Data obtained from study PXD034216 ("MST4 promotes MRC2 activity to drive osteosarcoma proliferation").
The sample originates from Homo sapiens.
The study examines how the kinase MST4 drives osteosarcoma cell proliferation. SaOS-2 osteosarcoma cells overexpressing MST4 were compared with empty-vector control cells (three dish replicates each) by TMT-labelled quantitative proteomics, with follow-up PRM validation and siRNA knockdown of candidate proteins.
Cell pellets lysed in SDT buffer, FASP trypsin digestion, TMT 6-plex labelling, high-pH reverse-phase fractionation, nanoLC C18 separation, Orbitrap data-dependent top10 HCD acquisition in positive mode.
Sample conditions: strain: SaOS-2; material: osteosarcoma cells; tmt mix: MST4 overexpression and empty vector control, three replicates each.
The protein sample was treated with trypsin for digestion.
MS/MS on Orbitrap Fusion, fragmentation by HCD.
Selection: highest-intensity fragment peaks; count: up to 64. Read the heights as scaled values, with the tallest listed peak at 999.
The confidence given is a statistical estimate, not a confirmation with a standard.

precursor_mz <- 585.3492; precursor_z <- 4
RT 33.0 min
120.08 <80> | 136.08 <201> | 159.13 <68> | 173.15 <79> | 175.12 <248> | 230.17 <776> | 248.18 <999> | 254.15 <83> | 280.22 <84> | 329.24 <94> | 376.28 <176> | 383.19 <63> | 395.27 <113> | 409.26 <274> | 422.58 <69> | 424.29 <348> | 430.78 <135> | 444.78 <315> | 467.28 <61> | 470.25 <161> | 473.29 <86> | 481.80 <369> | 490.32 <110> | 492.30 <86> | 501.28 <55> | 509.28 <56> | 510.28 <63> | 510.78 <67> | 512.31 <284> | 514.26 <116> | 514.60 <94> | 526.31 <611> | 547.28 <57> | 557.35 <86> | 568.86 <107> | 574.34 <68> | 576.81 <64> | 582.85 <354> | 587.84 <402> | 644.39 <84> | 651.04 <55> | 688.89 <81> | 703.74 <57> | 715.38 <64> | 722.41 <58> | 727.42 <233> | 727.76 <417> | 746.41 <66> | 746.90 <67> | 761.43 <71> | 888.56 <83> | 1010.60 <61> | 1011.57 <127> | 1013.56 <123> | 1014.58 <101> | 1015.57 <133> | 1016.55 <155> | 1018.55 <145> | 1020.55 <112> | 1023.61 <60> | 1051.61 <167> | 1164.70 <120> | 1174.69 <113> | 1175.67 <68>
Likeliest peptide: [TMT6plex]-K[TMT6plex]TEAYLPDDK[TMT6plex]NK[TMT6plex]
Probability: 99%
PTMs: a TMT 6/10/11-plex tag on the N-terminus, a TMT 6/10/11-plex tag on K1, a TMT 6/10/11-plex tag on K10 and a TMT 6/10/11-plex tag on K12
Monoisotopic mass: 2337.3715 Da
Precursor error: -1.6 ppm
Explained intensity: 48%
Backbone bonds with an ion: 8 of 11
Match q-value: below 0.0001
From protein: Protein transport protein Sec16A (SEC16A, O15027)
Observed mass: 2337.368 Da
Peak labels: 136.08 is Imm-Y | 230.17 is whole tag | 376.28 is y_1 | 409.26 is b_3^2+ | 424.29 is y_3^2+ | 444.78 is b_4^2+ | 473.29 is y_2-NH3 | 481.80 is y_4^2+ | 490.32 is y_2 | 526.31 is b_5^2+ | 574.34 is b_6-NH3^2+ | 582.85 is b_6^2+ | 587.84 is y_6^2+ | 644.39 is y_7^2+ | 688.89 is b_8^2+ | 746.41 is b_9^2+ | 746.90 is b_9^2+ iso1 | 761.43 is y_9^2+ | 888.56 is b_4 | 1051.61 is b_5 | 1164.70 is b_6 | 1174.69 is y_6